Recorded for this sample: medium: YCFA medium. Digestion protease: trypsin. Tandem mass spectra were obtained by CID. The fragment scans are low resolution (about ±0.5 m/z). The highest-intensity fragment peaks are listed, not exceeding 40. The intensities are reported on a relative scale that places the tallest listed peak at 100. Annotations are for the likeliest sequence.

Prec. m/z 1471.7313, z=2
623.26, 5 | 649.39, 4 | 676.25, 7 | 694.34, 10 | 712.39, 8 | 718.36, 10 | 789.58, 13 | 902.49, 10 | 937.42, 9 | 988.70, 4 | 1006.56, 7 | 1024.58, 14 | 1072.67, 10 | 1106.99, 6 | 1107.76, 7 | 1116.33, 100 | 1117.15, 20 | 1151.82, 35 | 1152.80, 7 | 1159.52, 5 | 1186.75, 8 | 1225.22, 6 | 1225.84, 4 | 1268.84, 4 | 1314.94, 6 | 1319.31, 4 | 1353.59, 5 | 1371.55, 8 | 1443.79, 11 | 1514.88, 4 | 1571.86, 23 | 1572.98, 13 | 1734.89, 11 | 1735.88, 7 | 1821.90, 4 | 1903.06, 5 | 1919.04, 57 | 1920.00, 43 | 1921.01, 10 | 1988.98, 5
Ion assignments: 1116.33 [y23^2+]; 1919.04 [y19]; 1920.00 [y19 isotope]; 1151.82 [y24^2+]; 1571.86 [y16]; 1024.58 [b11]; 1572.98 [y16 isotope]; 789.58 [y8]; 1443.79 [y14]; 1734.89 [y17]; 694.34 [b7-H2O]; 718.36 [y7]; 1072.67 [y11]; 902.49 [y9]; 937.42 [b10]; 712.39 [b7]; 1371.55 [b14]; 1186.75 [y12]; 1735.88 [y17 isotope]; 1006.56 [b11-H2O]; 1225.22 [y25^2+]; 1106.99 [y23-H2O^2+]; 1314.94 [y13]; 1353.59 [b14-H2O]; 1988.98 [y20-NH3]; 623.26 [b6-H2O]; 1268.84 [y26^2+]; 1319.31 [y27^2+]; 1514.88 [y15]; 1821.90 [y18]
Peptide candidates:
1) AAYTSFAPGASPSYGAEQNGLLASLNSVAK - 99%
Modifications: none; Chemical formula: C130H200N34O44; Backbone bonds with an ion: 18 of 29; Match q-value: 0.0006; Source protein: Formate acetyltransferase (SAMN02745229_02783, A0A1M5ZWD1); Position in protein: 632-661; Taxon: Butyrivibrio fibrisolvens; Residues whose order the peaks leave open: A1-Y3, P8-A10, G20-L21, S24-K30